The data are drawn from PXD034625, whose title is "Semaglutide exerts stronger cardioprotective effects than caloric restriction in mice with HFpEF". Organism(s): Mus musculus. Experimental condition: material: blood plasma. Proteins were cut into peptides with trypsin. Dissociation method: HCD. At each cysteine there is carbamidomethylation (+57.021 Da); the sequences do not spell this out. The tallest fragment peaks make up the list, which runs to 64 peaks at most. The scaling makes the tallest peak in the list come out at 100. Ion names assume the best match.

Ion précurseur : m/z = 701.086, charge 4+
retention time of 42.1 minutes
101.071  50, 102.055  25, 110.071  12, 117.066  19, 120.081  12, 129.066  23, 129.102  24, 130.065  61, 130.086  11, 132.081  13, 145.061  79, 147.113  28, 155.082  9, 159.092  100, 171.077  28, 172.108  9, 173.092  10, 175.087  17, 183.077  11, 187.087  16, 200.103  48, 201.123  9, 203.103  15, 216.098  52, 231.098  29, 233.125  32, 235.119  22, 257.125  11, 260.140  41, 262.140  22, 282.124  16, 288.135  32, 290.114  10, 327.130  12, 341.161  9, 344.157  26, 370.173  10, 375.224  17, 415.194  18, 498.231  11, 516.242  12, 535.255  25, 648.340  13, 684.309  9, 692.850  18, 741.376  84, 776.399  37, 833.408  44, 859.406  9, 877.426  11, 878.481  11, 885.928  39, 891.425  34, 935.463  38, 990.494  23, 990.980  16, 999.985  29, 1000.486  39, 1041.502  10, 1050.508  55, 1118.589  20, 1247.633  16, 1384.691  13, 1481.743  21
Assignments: {"101.071": "Imm-Q", "102.055": "Imm-E", "110.071": "Imm-H", "117.066": "a2", "129.066": "int. GA", "129.102": "y1-H2O", "130.086": "y1-NH3", "145.061": "b2", "147.113": "y1", "155.082": "int. AT-H2O", "159.092": "Imm-W", "172.108": "int. AQ-CO", "173.092": "int. AT", "200.103": "int. AQ", "203.103": "int. TE-CO", "216.098": "b3", "231.098": "int. TE", "235.119": "int. PH", "257.125": "int. GAQ", "260.140": "int. TW-CO", "262.140": "y2", "288.135": "int. TW", "290.114": "int. SW[Oxidation]", "327.130": "b4-NH3", "344.157": "b4", "375.224": "y3", "415.194": "b5", "498.231": "b6-H2O", "516.242": "b6", "535.255": "y4", "648.340": "y5", "684.309": "b7-H2O", "692.850": "y12++", "741.376": "y13++", "776.399": "y7", "833.408": "y14-H2O++", "885.928": "y15++", "891.425": "y8", "935.463": "y16++", "990.494": "y9", "990.980": "y17-H2O++", "999.985": "y17++", "1000.486": "y17++ 13C", "1041.502": "y18-H2O++", "1050.508": "y18++", "1118.589": "y10", "1247.633": "y11", "1384.691": "y12", "1481.743": "y13"}
Candidate sequences:
1) SGAQATWTEVSW[Oxidation]PHEKVDGALCLDK: 75%
Precursor neutral mass: 2800.315 Da